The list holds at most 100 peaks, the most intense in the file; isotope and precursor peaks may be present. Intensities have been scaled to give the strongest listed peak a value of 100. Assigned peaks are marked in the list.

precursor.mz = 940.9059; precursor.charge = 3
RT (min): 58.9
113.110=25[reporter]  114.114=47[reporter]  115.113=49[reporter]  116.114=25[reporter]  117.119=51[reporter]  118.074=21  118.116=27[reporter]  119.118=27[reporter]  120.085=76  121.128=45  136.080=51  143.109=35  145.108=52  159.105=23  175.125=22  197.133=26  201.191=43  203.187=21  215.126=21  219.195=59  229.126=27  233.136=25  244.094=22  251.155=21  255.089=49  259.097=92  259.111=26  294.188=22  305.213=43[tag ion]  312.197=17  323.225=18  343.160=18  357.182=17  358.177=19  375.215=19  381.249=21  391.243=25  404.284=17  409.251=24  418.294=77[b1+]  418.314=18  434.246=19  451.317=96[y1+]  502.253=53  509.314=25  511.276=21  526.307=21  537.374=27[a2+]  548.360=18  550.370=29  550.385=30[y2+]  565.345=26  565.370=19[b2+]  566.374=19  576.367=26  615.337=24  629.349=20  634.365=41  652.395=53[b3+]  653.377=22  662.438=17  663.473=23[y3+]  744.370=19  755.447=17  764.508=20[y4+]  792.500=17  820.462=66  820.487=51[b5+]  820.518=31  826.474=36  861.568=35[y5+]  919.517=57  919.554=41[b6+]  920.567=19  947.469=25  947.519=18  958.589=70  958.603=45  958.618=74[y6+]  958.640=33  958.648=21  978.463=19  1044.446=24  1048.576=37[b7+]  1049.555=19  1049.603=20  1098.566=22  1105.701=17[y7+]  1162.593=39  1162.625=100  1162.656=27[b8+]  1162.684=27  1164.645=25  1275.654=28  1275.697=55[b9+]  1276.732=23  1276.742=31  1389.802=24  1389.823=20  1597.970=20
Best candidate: (itraq8)-LFSPAVENILVLDFPPTIVK(itraq8)
How sure: secure, 99%
Other contenders: none
Modifications: an iTRAQ 8-plex tag on the N-terminus and an iTRAQ 8-plex tag on K20
Share of listed intensity explained: 30%
Cleavages seen: 15 of 19
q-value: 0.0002
Protein match: Stress-response A/B barrel domain-containing protein (Ahy_A03g017002, A0A445E527)
Stretches of unproven order: P4-A5, L10-D13

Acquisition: Sampled organism(s): Arachis hypogaea. Sample conditions: run type: fraction series; material: shell; extract: high-pH reversed-phase peptide fraction; itraq channels: mixed treatment conditions. Protease used: trypsin. The data come from TripleTOF 5600.